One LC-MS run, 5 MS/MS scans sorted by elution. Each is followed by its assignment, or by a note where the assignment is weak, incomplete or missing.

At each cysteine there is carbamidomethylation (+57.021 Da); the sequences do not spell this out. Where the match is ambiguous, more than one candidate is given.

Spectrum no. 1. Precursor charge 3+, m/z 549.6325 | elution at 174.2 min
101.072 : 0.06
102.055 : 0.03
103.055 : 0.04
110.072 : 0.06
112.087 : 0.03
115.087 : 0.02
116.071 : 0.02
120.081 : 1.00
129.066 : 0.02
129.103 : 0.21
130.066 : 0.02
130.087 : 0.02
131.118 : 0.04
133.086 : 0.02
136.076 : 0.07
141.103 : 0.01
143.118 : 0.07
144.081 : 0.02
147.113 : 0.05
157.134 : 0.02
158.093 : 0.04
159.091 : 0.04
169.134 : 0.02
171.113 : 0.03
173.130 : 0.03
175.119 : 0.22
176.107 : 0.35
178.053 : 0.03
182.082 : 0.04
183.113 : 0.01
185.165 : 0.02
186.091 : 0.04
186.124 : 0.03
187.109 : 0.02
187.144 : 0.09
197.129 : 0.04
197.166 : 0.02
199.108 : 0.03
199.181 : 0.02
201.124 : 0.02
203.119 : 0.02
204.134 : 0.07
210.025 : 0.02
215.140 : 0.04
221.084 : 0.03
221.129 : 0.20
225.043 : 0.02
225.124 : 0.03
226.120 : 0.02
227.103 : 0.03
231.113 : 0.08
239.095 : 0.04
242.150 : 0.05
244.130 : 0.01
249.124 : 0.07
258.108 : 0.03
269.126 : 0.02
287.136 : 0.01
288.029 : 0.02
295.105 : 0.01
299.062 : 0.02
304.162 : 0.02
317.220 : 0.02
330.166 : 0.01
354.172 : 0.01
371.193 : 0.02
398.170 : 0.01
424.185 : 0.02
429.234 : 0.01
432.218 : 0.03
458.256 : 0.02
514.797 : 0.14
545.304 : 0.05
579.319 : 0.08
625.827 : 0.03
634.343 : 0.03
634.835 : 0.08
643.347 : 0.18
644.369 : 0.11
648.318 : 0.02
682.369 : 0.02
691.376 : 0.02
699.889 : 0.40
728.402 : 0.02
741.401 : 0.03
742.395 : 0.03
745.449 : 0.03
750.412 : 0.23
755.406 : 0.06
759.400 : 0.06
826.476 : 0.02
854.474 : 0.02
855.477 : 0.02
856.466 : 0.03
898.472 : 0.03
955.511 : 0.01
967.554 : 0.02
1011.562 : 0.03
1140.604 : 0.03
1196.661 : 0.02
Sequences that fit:
* FTLQELRDVLQER, probability 0.99
Calculated mass: 1645.8788 Da; Error: -1.9 ppm; Explained intensity: 61%; Order taken from the database: none
Peak assignments: 101.072 imm Q, 102.055 imm E, 112.087 imm R-NH3, 120.081 imm F, 158.093 y1-NH3+, 175.119 y1+, 187.144 internal-TL-CO, 197.129 internal-TL-H2O, 215.140 internal-TL, 221.129 a2+, 231.113 b2-H2O+, 242.150 internal-LQ, 249.124 b2+, 258.108 internal-QE, 287.136 y2-NH3+, 304.162 y2+, 371.193 internal-LQE, 429.234 y10+++, 432.218 y3+, 458.256 y7++, 514.797 y8++, 545.304 y4+, 579.319 y9++, 634.343 y10-H2O++, 634.835 y10-NH3++, 643.347 y10++, 644.369 y5+, 691.376 y11-NH3++, 699.889 y11++, 750.412 y12++, 759.400 y6+, 898.472 y7-NH3+, 1011.562 y8-NH3+, 1140.604 y9-NH3+

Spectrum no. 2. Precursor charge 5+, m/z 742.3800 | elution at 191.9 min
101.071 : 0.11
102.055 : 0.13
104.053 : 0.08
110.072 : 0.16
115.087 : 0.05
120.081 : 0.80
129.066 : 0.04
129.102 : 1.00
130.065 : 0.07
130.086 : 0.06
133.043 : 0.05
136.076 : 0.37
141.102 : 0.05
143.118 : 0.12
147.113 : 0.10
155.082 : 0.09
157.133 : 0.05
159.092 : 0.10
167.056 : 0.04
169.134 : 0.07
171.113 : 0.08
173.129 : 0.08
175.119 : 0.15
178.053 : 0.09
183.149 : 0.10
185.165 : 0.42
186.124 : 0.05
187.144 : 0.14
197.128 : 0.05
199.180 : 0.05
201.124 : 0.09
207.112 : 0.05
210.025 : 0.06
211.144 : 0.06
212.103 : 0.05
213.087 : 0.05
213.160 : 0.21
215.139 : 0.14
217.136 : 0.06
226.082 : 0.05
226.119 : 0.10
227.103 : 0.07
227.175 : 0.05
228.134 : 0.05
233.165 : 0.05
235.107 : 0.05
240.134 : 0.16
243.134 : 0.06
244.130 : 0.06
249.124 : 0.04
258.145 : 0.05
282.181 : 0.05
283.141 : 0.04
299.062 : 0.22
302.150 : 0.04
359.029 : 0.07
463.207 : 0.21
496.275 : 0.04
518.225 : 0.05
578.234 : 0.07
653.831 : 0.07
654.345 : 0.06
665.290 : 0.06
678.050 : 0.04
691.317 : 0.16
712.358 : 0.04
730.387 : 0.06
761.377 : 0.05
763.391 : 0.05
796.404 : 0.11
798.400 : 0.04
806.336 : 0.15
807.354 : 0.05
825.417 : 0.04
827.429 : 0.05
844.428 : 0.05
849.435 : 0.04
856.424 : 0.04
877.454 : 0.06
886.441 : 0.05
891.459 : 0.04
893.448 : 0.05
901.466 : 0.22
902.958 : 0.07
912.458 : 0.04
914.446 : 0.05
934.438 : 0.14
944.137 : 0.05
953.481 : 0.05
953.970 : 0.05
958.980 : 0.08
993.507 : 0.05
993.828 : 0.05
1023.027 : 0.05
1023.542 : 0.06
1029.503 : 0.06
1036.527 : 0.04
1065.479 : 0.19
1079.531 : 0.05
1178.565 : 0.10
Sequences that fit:
* VLMEKEFPGFLENQKDPLAVDKIMKDLDQCR picked at isotope +1, probability 0.85
Calculated mass: 3705.8569 Da; Explained intensity: 38%; Order taken from the database: V1-L2, M3-F7, P8-Q14, P17-L18, A19-D21, K25-D26, Q29-C30
Peak assignments: 101.071 imm Q, 102.055 imm E, 104.053 imm M, 120.081 imm F, 133.043 imm C(cam), 175.119 y1+, 185.165 a2+, 213.160 b2+, 282.181 internal-PLA, 302.150 internal-FPG, 463.207 y3+, 496.275 internal-PLAVD, 518.225 internal-MEKE, 578.234 y4+, 653.831 y10++, 691.317 y5+, 796.404 y13++, 844.428 y14-NH3++, 877.454 b7+, 901.466 y15++, 934.438 y7+, 944.137 y24+++, 953.481 b16++, 958.980 y16++, 1023.027 y17++, 1065.479 y8+, 1178.565 y9+

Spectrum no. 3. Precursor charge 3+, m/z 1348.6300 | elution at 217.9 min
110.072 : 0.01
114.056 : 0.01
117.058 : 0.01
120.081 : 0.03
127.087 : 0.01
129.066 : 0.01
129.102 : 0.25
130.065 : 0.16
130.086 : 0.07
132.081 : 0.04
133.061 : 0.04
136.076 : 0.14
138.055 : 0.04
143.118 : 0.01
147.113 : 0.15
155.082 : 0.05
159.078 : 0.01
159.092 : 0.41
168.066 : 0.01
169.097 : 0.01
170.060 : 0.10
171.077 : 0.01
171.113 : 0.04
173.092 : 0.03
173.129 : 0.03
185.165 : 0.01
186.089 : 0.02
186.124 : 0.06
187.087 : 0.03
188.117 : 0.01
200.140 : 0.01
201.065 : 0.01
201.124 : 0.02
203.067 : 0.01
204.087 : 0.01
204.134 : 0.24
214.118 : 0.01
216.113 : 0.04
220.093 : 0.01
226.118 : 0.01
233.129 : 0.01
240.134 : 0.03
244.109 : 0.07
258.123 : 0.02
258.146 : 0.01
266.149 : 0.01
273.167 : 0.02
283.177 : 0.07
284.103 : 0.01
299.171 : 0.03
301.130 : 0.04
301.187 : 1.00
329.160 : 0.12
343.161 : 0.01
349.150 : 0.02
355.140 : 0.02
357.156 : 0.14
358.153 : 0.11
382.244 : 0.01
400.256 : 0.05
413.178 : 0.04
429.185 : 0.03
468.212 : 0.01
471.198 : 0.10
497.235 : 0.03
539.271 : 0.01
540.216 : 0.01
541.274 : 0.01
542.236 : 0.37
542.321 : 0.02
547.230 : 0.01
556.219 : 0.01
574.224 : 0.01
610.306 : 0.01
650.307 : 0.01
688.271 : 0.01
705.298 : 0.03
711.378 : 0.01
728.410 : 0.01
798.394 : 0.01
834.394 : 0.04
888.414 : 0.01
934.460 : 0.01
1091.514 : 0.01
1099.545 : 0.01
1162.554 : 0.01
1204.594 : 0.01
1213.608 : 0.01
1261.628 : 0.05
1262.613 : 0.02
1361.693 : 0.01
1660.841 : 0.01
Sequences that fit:
* MAGWNAYIDNLMADGTCQDAAIVGYKDSPSVWAAVPGK picked at isotope +1, probability 0.50
Peak assignments: 127.087 internal-PG-CO, 129.066 internal-AG, 129.102 y1-H2O+, 130.086 y1-NH3+, 136.076 imm Y, 143.118 internal-AV-CO, 147.113 y1+, 155.082 internal-PG, 159.092 imm W, 171.113 internal-AV, 186.089 internal-NA, 186.124 y2-H2O+, 203.067 internal-DS, 204.134 y2+, 216.113 internal-GW-CO, 244.109 internal-GW, 258.123 internal-WA, 283.177 y3-H2O+, 301.130 internal-WN, 301.187 y3+, 329.160 internal-WAA, 343.161 internal-IDN, 349.150 internal-NAY, 358.153 internal-GWN, 382.244 y4-H2O+, 400.256 y4+, 429.185 internal-AGWN, 541.274 internal-PSVWA, 711.378 y7-NH3+, 728.410 y7+, 1213.608 y12+

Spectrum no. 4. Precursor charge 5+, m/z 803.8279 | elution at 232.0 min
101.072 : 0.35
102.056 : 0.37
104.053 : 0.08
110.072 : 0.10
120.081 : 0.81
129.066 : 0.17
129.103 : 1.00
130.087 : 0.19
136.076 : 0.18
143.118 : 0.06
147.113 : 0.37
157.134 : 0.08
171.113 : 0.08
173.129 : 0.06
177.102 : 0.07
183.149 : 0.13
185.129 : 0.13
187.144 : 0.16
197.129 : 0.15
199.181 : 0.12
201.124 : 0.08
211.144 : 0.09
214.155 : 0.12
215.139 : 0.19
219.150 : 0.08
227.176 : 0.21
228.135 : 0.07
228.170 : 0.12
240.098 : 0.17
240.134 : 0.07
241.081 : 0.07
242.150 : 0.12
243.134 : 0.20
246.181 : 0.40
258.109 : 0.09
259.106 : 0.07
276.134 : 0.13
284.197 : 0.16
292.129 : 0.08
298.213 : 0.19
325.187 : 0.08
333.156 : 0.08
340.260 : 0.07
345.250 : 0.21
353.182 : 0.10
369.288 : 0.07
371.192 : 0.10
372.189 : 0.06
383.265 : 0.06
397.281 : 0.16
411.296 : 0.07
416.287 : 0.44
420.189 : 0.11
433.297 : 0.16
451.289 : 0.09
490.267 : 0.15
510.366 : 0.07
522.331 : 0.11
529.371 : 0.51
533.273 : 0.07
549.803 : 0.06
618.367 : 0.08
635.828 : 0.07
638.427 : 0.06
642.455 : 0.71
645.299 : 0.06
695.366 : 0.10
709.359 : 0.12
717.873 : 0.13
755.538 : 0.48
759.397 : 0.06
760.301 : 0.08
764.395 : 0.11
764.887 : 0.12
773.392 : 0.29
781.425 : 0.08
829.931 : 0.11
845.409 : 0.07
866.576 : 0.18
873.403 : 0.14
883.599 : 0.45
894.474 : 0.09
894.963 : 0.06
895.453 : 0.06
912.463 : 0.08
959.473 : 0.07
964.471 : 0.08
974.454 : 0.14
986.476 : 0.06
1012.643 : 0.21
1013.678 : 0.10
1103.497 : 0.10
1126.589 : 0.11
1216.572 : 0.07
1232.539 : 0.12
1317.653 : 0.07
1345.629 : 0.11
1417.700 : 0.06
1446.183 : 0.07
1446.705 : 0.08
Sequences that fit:
* KVFDKYMTISGFQIEETIDRETSGNLEQLLLAVVK, probability 0.99
Calculated mass: 4014.1024 Da; Error: +0.2 ppm; Explained intensity: 78%; Order taken from the database: K1-V2, F3-D4, T8-I9, S10-G11, E15-L26
Peak assignments: 101.072 imm Q, 102.056 imm E, 104.053 imm M, 120.081 imm F, 129.103 y1-H2O+, 130.087 y1-NH3+, 136.076 imm Y, 143.118 internal-AV-CO, 147.113 y1+, 157.134 internal-LA-CO, 171.113 internal-AV, 173.129 y3++, 185.129 internal-LA, 187.144 internal-TI-CO, 197.129 internal-TI-H2O, 199.181 internal-LL-CO, 201.124 internal-IS, 211.144 b2-NH3+, 214.155 internal-QI-CO, 215.139 internal-TI, 227.176 internal-LL, 228.135 internal-NL, 228.170 b2+, 240.098 internal-EQ-H2O, 242.150 internal-QI, 243.134 internal-IE, 246.181 y2+, 258.109 internal-EQ, 259.106 internal-SGN, 276.134 internal-FQ, 284.197 internal-LAV, 292.129 internal-SGF, 298.213 internal-LLA, 333.156 internal-GFQ, 340.260 internal-LLL, 345.250 y3+, 353.182 internal-QIE-H2O, 371.192 internal-QIE, 372.189 internal-SGNL, 383.265 internal-LAVV, 397.281 internal-LLAV, 411.296 internal-LLLA, 416.287 y4+, 420.189 internal-SGFQ, 490.267 b4+, 529.371 y5+, 618.367 b5+, 635.828 b11++, 642.455 y6+, 709.359 b12++, 755.538 y7+, 764.395 b6-NH3+, 764.887 b13-NH3++, 773.392 b13++, 781.425 b6+, 829.931 b14++, 866.576 y8-NH3+, 883.599 y8+, 912.463 b7+, 1012.643 y9+, 1126.589 b9+

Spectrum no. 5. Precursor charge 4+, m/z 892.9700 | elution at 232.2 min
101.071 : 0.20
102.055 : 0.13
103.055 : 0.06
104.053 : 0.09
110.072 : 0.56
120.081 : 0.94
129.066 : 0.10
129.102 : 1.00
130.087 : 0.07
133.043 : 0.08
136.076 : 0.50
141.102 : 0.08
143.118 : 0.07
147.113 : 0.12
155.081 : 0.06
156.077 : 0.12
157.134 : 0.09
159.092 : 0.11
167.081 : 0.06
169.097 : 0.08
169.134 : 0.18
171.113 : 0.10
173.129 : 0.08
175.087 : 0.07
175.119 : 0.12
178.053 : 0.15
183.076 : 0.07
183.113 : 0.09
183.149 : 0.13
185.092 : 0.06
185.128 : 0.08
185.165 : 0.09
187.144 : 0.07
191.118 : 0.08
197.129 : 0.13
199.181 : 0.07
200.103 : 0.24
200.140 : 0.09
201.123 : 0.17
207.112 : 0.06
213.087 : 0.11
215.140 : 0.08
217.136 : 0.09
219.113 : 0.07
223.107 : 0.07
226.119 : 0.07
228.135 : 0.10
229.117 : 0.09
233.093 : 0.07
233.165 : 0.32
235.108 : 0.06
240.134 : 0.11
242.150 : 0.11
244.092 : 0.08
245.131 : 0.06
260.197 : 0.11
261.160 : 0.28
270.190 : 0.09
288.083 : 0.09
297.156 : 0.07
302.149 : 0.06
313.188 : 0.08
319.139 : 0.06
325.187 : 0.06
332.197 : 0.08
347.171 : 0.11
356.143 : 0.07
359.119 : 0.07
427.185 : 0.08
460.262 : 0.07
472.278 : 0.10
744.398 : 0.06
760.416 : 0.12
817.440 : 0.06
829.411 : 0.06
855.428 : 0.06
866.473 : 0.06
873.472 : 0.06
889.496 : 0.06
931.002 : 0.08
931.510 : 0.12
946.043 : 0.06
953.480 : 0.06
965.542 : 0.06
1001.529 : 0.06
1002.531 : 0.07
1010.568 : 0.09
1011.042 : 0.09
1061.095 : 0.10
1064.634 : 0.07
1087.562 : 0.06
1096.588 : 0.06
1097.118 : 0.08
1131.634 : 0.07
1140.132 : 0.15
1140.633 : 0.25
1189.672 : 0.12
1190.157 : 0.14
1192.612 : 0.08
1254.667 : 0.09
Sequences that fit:
* LFAQLAGDDMEVSATELMNILNKVVTRHPDLK, probability 0.90
Calculated mass: 3567.8429 Da; Error: +2.2 ppm; Explained intensity: 48%; Order taken from the database: L1-F2, L5-E11, S13-A14, M18-K23, T26-H28, P29-D30
Peak assignments: 101.071 imm Q, 102.055 imm E, 104.053 imm M, 110.072 imm H, 120.081 imm F, 129.102 y1-H2O+, 130.087 y1-NH3+, 147.113 y1+, 233.165 a2+, 242.150 internal-LAG, 244.092 internal-AGD, 260.197 y2+, 261.160 b2+, 288.083 internal-GDD, 313.188 internal-AQL, 332.197 b3+, 347.171 internal-FAQ, 359.119 internal-AGDD, 460.262 b4+, 472.278 y4+, 760.416 y20+++, 866.473 y7+, 889.496 y15++, 946.043 y16++, 965.542 y8+, 1010.568 y17++, 1061.095 y18++, 1064.634 y9+, 1131.634 y20-NH3++, 1140.132 y20++, 1140.633 y20++ M+1, 1189.672 y21++

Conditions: The sample derives from Homo sapiens. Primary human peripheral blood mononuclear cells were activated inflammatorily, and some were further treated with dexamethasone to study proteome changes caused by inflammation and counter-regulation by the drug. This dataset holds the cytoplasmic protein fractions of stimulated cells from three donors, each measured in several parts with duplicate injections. Enzyme: trypsin. Fragmentation | HCD.